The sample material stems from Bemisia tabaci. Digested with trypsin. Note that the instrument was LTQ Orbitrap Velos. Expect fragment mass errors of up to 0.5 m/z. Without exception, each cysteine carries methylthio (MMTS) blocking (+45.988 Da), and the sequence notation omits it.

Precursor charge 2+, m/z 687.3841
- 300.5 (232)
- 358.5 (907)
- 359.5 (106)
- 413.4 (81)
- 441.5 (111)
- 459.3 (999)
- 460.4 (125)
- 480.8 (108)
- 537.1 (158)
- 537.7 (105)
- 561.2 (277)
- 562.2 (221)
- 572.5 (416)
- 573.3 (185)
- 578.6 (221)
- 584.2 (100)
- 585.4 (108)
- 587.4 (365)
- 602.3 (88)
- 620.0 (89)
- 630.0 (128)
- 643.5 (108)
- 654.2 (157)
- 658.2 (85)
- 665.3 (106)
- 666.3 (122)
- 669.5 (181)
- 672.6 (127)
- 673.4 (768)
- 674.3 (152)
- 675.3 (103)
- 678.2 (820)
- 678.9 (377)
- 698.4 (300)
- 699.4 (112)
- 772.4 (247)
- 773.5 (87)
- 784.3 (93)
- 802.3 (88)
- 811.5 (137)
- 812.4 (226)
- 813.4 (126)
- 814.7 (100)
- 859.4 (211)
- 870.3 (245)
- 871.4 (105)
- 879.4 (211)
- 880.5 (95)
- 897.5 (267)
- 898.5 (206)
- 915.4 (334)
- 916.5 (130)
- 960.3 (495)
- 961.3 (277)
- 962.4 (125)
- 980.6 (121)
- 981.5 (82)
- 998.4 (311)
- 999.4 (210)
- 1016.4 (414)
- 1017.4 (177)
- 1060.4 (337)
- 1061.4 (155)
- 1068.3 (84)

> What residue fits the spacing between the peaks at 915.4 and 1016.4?
Measured gap 101.0 versus residue mass 101.0: a match to threonine (T).

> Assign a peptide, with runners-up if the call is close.
SLISNSVTLTPGGK
Assignment confidence: 0.99

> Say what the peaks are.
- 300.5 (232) n/a
- 358.5 (907) n/a
- 359.5 (106) n/a
- 413.4 (81) n/a
- 441.5 (111) n/a
- 459.3 (999) y5
- 460.4 (125) y5 iso1
- 480.8 (108) n/a
- 537.1 (158) n/a
- 537.7 (105) n/a
- 561.2 (277) n/a
- 562.2 (221) n/a
- 572.5 (416) y6
- 573.3 (185) n/a
- 578.6 (221) n/a
- 584.2 (100) b6-H2O
- 585.4 (108) b6-NH3
- 587.4 (365) y12²⁺
- 602.3 (88) b6
- 620.0 (89) n/a
- 630.0 (128) n/a
- 643.5 (108) n/a
- 654.2 (157) n/a
- 658.2 (85) n/a
- 665.3 (106) n/a
- 666.3 (122) n/a
- 669.5 (181) n/a
- 672.6 (127) n/a
- 673.4 (768) y7
- 674.3 (152) y7 iso1
- 675.3 (103) n/a
- 678.2 (820) precursor-H2O²⁺
- 678.9 (377) n/a
- 698.4 (300) n/a
- 699.4 (112) n/a
- 772.4 (247) y8
- 773.5 (87) y8 iso1
- 784.3 (93) n/a
- 802.3 (88) b8
- 811.5 (137) n/a
- 812.4 (226) n/a
- 813.4 (126) n/a
- 814.7 (100) n/a
- 859.4 (211) y9
- 870.3 (245) n/a
- 871.4 (105) n/a
- 879.4 (211) n/a
- 880.5 (95) n/a
- 897.5 (267) b9-H2O
- 898.5 (206) n/a
- 915.4 (334) b9
- 916.5 (130) b9 iso1
- 960.3 (495) n/a
- 961.3 (277) n/a
- 962.4 (125) n/a
- 980.6 (121) n/a
- 981.5 (82) n/a
- 998.4 (311) n/a
- 999.4 (210) n/a
- 1016.4 (414) b10
- 1017.4 (177) b10 iso1
- 1060.4 (337) y11
- 1061.4 (155) y11 iso1
- 1068.3 (84) n/a

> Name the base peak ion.
Identity of m/z 459.3: y5 - the last 5 residues (TPGGK), charge 1+.